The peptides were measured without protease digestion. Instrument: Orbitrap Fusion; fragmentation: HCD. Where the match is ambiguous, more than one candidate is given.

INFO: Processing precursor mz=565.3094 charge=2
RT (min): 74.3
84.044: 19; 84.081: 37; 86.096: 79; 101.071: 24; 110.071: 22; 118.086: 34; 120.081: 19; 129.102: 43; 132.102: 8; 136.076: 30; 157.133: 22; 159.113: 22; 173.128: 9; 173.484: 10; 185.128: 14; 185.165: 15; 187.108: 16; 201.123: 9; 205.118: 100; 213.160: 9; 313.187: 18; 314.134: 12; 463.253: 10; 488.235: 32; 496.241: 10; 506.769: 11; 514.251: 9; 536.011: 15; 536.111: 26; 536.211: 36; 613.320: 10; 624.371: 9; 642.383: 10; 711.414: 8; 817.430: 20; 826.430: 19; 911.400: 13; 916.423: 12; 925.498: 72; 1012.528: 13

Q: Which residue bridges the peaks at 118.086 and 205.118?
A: Taking the difference yields 87.032, in agreement with serine (S), residue mass 87.032.

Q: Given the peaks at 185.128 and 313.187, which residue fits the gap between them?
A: The gap comes to 128.059. The residue that fits is glutamine (Q), residue mass 128.059.

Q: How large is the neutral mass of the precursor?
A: Neutral mass: 1128.604 Da; formula: (m/z − 1.00728) × 2.

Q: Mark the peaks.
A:
y1: 118.086
y2: 205.118
y8: 817.430
b2: 185.128
b3: 313.187
b8: 826.430
b9: 925.498
b10: 1012.528
y2-H2O: 187.108
a2: 157.133
internal-SL-CO: 173.128
internal-LV-CO: 185.165
internal-SL: 201.123
internal-LV: 213.160
internal-PDT: 314.134
internal-PDTSL: 514.251
internal-PDTSLV: 613.320
immonium Q-NH3: 84.044
immonium L/I: 86.096
immonium Q: 101.071

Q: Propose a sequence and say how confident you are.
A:
1) AIQPDTSLVSV | almost certain, 99%